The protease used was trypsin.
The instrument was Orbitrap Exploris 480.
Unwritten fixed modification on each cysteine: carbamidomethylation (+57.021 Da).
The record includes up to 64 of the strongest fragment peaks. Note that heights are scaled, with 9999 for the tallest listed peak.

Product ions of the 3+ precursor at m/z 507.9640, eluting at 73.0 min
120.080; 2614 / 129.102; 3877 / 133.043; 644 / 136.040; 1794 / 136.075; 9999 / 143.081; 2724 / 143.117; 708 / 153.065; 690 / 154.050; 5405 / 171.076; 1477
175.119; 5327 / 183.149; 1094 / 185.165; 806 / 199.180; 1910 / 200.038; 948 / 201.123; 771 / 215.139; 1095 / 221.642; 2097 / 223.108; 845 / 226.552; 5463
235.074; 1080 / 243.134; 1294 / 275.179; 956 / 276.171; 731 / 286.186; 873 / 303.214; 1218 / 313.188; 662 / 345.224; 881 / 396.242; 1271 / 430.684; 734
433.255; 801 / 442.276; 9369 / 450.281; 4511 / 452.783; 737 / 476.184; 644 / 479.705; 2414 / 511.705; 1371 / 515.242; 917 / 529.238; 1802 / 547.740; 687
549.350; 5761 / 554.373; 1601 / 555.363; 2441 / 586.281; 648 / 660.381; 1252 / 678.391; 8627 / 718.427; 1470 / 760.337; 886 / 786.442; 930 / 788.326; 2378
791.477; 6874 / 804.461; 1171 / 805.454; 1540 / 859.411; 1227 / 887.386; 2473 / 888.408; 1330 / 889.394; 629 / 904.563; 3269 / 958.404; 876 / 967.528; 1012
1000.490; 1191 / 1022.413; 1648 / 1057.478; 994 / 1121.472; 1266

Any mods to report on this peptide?
No, nothing to report.

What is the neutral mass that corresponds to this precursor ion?
1520.870 Da, which is the difference m/z − 1.00728 multiplied by 3.

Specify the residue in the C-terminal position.
R, arginine.

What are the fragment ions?
175.12 y1 +R, 345.22 y3 +LG, 442.28 y4 +P, 221.64 y4(2+), 555.36 y5 +L, 718.43 y6 +Y, 805.45 y7 +S, 554.37 b6, 804.46 b8 +YS, 967.53 b9 +Y, 786.44 b8-18, 313.19 internal-IAAG, 136.08 Imm-Y

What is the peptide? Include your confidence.
KIAAGIYSYLPLGR
Match confidence: 0.99

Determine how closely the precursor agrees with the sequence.
The theoretical value, m/z 507.9644, yields a relative error of -0.9 ppm.

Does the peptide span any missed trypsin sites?
1 altogether: after K1.

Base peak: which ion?
That peak, m/z 136.075, is Imm-Y: the immonium ion of tyrosine.

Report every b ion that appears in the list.
b6, b8 and b9.